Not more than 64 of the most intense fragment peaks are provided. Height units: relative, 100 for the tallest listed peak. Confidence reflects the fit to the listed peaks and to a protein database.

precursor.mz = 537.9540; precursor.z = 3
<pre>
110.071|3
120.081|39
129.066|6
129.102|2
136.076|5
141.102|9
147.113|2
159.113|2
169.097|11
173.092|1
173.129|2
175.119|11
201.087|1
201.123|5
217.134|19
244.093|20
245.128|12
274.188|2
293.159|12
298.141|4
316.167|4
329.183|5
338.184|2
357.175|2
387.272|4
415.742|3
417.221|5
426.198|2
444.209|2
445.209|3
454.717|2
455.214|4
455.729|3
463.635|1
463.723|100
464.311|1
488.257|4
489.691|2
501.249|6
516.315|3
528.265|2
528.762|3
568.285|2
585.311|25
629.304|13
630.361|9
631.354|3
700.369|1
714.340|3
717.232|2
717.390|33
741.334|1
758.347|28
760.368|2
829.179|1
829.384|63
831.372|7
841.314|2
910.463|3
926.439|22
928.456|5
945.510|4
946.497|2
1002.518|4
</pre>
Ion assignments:
  175.119 y1+
  293.159 y6++
  417.221 y4+
  488.257 y5+
  568.285 y6-NH3+
  585.311 y6+
  714.340 b7+
  910.463 b9-H2O+
Best candidate: LTQQAGDLTVPAGGQR
Assignment confidence: probable, 90%
PTMs: none; Elemental formula: C67H114N22O24; Monoisotopic mass: 1610.8376 Da; Error: +1.6 ppm; From protein: Arfaptin-1 (Arfip1, G5E8V9); Position in protein: 88-103; Protein's organism: Mus musculus; Observed mass: 1610.840 Da
Further peaks fit a co-eluting peptide: FPAEQYYR/2 at m/z 537.26, with b2+ 245.128, b3+ 316.167, y2+ 338.184, b4+ 445.209, y3+ 501.249, y4+ 629.304, y5+ 758.347, y6+ 829.384, y7+ 926.439

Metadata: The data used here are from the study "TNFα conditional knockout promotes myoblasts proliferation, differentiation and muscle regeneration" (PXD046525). The sample comes from Mus musculus. Conditions of this sample: material: primary myoblasts; genotype: floxed control (Tnf flox); time: 2 days differentiation; extract: cytoplasmic protein fraction. The proteins had been digested by trypsin. The peptide ions were fragmented by HCD; the mass spectrometer was Orbitrap Exploris 480.